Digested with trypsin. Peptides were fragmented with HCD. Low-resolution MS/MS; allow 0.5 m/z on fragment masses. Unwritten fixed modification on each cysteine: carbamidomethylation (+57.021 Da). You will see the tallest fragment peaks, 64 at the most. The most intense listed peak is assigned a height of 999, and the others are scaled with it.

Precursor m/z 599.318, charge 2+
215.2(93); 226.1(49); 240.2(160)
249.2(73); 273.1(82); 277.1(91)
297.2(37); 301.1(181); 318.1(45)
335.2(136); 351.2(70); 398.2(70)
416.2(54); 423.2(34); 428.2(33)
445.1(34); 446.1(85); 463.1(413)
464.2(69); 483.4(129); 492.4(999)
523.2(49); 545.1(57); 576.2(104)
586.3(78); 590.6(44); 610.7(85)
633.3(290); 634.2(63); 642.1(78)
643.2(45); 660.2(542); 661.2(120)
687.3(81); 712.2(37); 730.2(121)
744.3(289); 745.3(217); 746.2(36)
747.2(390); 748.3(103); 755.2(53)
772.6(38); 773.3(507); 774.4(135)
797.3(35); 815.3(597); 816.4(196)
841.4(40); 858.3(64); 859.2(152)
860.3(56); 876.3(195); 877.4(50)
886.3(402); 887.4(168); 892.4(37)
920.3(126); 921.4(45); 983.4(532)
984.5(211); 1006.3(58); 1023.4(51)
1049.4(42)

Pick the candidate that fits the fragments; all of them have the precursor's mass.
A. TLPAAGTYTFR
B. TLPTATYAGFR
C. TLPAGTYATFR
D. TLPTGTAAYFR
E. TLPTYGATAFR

Answer: A (TLPAAGTYTFR). A count of matched b and y ions gives 11 for A, 7 for B, 8 for C, 7 for D and 8 for E.

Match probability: 99%
Peak identities: 215.2 [b2+]; 335.2 [y5-H2O++]; 423.2 [y3+]; 492.4 [y9++]; 586.3 [y4+]; 687.3 [y5+]; 744.3 [y6+]; 797.3 [y7-H2O+]; 815.3 [y7+]; 816.4 [y7+ isotope]; 858.3 [b9-H2O+]; 876.3 [b9+]; 877.4 [b9+ isotope]; 886.3 [y8+]; 887.4 [y8+ isotope]; 983.4 [y9+]; 984.5 [y9+ isotope]; 1023.4 [b10+]